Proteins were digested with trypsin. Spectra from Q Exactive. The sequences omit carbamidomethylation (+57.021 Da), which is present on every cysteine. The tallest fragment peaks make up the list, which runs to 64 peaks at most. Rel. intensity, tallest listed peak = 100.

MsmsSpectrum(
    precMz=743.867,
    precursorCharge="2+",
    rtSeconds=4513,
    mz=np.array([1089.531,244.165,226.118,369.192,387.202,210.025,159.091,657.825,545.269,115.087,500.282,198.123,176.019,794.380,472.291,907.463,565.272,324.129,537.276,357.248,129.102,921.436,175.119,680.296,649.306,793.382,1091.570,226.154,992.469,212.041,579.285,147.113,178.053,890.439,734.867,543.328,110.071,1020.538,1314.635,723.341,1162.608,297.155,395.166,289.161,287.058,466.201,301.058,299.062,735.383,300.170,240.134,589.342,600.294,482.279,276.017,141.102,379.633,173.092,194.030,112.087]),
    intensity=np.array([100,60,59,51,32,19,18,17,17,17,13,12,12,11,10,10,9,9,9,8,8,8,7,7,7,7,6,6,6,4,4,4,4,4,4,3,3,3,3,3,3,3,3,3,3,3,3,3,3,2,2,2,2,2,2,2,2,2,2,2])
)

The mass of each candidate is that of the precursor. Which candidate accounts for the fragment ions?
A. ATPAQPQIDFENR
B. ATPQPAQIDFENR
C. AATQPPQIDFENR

The peptide is ATPQPAQIDFENR (B). The counts of b and y ions that match are 9 for A, 12 for B and 6 for C.

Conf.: confident, 99%
Peak assignments: 175.119 y1, 289.161 y2, 565.272 y4, 680.296 y5, 793.382 y6, 921.436 y7, 992.469 y8, 1089.531 y9, 545.269 y9^2, 1314.635 y11, 657.825 y11^2, 173.092 b2, 600.294 y10-18^2, 649.306 y11-17^2, 734.867 parent-18^2, 297.155 internal QPA, 112.087 Imm-R-17
Probable co-eluting peptide: GEHAALLAADGAYAR, 2+, precursor 743.37. Ions: 324.129 b3, 395.166 b4, 466.201 b5, 537.276 y5, 579.285 b6, 723.341 y7, 794.380 y8, 907.463 y9